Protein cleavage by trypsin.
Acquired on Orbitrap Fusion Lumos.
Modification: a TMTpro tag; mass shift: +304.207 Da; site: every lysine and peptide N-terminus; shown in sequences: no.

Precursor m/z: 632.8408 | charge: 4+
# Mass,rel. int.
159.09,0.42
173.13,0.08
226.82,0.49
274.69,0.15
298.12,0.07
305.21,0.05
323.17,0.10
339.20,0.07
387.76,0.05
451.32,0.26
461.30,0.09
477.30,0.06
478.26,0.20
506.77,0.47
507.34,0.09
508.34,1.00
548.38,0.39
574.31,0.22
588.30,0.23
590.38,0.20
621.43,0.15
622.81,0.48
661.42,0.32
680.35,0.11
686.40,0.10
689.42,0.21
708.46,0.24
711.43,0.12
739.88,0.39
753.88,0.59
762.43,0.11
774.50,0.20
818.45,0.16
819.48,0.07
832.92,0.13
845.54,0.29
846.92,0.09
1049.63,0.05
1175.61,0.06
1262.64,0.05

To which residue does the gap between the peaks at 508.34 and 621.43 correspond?
Gap 113.09: leucine or isoleucine (L/I), residue mass 113.08.

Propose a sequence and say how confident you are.
GVIDEHGYSPFWQSLGK (99%)

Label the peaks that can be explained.
159.09 → imm(W)
305.21 → cleaved tag
451.32 → y1
461.30 → b2
478.26 → b6^2
506.77 → b7^2
508.34 → y2
588.30 → b8^2
621.43 → y3
622.81 → b9-H2O^2
680.35 → b10^2
689.42 → b4
708.46 → y4
753.88 → b11^2
818.45 → b5
846.92 → b12^2
1175.61 → b8
Probably mixed in: VGSILAPSEPGPAPLQYPK, charge 4, m/z 633.12; its peaks: y2 548.38, b4 661.42, y3 711.43, b5 774.50, b6 845.54, y6 1049.63